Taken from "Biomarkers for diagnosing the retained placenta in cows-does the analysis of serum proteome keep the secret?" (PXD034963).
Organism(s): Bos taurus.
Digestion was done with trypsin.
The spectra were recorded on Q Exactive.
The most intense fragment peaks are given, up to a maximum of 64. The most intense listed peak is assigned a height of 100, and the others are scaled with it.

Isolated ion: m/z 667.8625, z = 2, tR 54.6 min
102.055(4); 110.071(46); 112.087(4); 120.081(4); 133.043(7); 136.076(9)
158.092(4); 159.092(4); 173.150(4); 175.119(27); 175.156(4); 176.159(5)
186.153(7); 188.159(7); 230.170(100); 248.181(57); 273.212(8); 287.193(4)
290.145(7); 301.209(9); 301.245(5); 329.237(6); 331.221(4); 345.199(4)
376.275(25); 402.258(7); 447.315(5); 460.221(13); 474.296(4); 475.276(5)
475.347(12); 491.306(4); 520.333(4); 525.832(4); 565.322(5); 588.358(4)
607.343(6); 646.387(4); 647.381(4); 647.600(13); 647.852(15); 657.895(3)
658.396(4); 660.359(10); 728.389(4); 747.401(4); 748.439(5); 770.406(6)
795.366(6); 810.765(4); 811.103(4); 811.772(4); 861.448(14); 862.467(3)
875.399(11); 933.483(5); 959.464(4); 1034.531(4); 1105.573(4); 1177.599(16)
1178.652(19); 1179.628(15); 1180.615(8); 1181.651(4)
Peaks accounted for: [(133.043, "C(cam) immonium"), (136.076, "Y immonium"), (230.170, "tag ion"), (273.212, "a1"), (301.209, "b1"), (376.275, "y1"), (402.258, "b2"), (447.315, "y2"), (565.322, "b3"), (607.343, "y3"), (728.389, "b4"), (770.406, "y4"), (933.483, "y5"), (959.464, "b6"), (1034.531, "y6")]
Suggested sequence: [TMT6plex]-ATYYC[Carbamidomethyl]AK[TMT6plex] - almost certain
PTMs: a TMT 6/10/11-plex tag on the N-terminus, carbamidomethylation on C5 and a TMT 6/10/11-plex tag on K7; Theoretical neutral mass: 1333.7106 Da; Mass error: -0.1 ppm; Share of listed intensity explained: 32%; Backbone bonds with an ion: 6 of 6; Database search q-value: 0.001; Peptide ends: one end was not made by the enzyme